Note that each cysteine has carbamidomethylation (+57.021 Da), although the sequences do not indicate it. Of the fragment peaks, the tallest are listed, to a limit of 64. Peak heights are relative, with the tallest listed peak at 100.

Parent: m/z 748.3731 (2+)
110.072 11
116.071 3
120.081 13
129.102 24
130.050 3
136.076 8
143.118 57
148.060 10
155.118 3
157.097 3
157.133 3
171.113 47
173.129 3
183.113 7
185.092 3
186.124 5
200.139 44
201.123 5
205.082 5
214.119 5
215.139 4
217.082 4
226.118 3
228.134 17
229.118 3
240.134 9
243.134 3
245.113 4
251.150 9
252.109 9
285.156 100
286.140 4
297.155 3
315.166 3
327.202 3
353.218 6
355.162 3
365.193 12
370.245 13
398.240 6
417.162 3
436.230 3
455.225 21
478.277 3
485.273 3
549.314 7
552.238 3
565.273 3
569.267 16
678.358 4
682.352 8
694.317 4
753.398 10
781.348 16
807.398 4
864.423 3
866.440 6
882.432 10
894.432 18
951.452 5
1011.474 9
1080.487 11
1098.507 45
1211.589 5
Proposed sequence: GINISEEALNHLGE
Estimated confidence: confident, 99%
Elemental formula: C63H102N18O24; Calculated mass: 1494.7314 Da; Mass error: +0.1 ppm; Bonds covered: 10 of 13; From protein: RuvB-like 1 (RUVBL1, Q9Y265); Protein positions: 383-396; Organism: Homo sapiens; Order taken from the database: G1-I2, E7-A8, H11-L12
Fragment annotation:
110.072 11 immonium H
116.071 3 unknown
120.081 13 unknown
129.102 24 unknown
130.050 3 y1-18
136.076 8 unknown
143.118 57 a2
148.060 10 y1
155.118 3 unknown
157.097 3 unknown
157.133 3 unknown
171.113 47 b2
173.129 3 int(IS-28)
183.113 7 int(IS-18)
185.092 3 unknown
186.124 5 unknown
200.139 44 int(IN-28)
201.123 5 int(IS)
205.082 5 y2
214.119 5 unknown
215.139 4 unknown
217.082 4 int(SE)
226.118 3 unknown
228.134 17 int(IN)
229.118 3 unknown
240.134 9 unknown
243.134 3 unknown
245.113 4 unknown
251.150 9 int(HL)
252.109 9 int(NH)
285.156 100 b3
286.140 4 unknown
297.155 3 int(NIS-18)
315.166 3 int(NIS)
327.202 3 unknown
353.218 6 unknown
355.162 3 unknown
365.193 12 int(LNH)
370.245 13 a4
398.240 6 b4
417.162 3 int(SEEA)
436.230 3 int(ALNH)
455.225 21 y4
478.277 3 int(LNHL)
485.273 3 b5
549.314 7 unknown
552.238 3 y5-17
565.273 3 unknown
569.267 16 y5
678.358 4 unknown
682.352 8 y6
694.317 4 unknown
753.398 10 unknown
781.348 16 unknown
807.398 4 unknown
864.423 3 y8-18
866.440 6 unknown
882.432 10 y8
894.432 18 unknown
951.452 5 unknown
1011.474 9 y9
1080.487 11 y10-18
1098.507 45 y10
1211.589 5 y11

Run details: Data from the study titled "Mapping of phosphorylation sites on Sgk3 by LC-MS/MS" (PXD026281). Origin (species): Homo sapiens. Recorded for this sample: strain: HEK 293T cells (expression host); material: purified recombinant Sgk3 protein; extract: GluC digest. The sample was digested using Glu-C. The experiment used Q Exactive as its mass spectrometer. Fragment peaks have been charge-reduced to 1+ wherever their charge could be determined.